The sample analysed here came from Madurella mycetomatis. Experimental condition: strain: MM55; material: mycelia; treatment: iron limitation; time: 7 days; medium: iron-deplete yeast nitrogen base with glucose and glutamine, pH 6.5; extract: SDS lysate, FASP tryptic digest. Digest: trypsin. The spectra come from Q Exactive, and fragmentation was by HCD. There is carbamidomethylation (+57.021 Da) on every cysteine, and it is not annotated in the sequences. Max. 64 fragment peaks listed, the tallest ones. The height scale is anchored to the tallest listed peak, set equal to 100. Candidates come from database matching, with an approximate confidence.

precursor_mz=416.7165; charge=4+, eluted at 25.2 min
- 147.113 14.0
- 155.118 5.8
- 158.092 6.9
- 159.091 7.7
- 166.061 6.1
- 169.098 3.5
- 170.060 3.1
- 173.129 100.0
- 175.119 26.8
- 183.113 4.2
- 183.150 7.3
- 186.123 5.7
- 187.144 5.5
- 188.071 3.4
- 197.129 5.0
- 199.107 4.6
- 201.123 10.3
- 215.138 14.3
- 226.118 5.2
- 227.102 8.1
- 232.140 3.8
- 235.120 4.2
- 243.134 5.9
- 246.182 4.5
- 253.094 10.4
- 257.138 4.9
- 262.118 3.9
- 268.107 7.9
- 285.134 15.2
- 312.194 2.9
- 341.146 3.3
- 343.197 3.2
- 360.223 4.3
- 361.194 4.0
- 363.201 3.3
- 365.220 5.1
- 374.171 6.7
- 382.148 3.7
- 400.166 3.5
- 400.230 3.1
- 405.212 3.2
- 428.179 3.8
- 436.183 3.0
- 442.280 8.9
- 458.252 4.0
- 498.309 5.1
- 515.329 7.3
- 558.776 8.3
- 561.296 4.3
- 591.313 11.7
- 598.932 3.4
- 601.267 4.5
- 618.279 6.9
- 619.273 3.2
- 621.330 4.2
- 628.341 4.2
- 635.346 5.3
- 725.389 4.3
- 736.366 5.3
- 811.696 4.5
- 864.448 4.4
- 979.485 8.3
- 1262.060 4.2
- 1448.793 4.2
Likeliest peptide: TVTVFHDKDNFNVK
Reliability: 99%
PTMs: none
Monoisotopic mass: 1662.8366 Da
Precursor mass error: +0.2 ppm
Explained intensity: 36%
From protein: Eukaryotic translation initiation factor 4E-1 (MMYC01_204127, A0A175W9P3)
Protein positions: 31-44
Observed mass: 1662.837 Da
Peak assignments:
147.113 → y1
173.129 → a2
183.113 → b2-H2O
201.123 → b2
246.182 → y2
343.197 → y3-NH3
360.223 → y3
558.776 → y9²⁺
621.330 → y5
736.366 → y6
864.448 → y7
979.485 → y8